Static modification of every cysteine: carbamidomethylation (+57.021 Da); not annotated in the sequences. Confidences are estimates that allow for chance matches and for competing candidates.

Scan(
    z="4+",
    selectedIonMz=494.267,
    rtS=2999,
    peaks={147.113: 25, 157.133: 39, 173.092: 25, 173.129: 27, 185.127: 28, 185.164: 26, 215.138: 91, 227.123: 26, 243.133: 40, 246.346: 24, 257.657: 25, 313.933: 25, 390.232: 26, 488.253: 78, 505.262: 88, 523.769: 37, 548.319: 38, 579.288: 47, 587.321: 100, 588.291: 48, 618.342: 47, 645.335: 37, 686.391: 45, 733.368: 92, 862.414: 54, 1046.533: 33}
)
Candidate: MKDLVVLEALEDIDKDK
Confidence: firm
Alternative assignments: nothing close
Monoisotopic mass: 1973.0391 Da
Share of listed intensity explained: 78%
Bonds covered: 11 of 16
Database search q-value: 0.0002
Order taken from the database: M1-L4, A9-L10, K15-D16
Fragment matches:
b5 587.321
y6 733.368
internal-LE-CO 215.138
y4 505.262
b4 488.253
y7 862.414
y10++ 588.291
y10-H2O++ 579.288
y5 618.342
b6 686.391
internal-LE 243.133
internal-AL-CO 157.133
y9++ 523.769
y9 1046.533
internal-AL 185.127
y3 390.232
y1 147.113

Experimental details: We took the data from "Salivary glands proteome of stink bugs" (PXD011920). Conditions of this sample: material: salivary glands (mature females); extract: soluble protein, trypsin digest. The sample was digested using trypsin. Which instrument? Q Exactive Plus.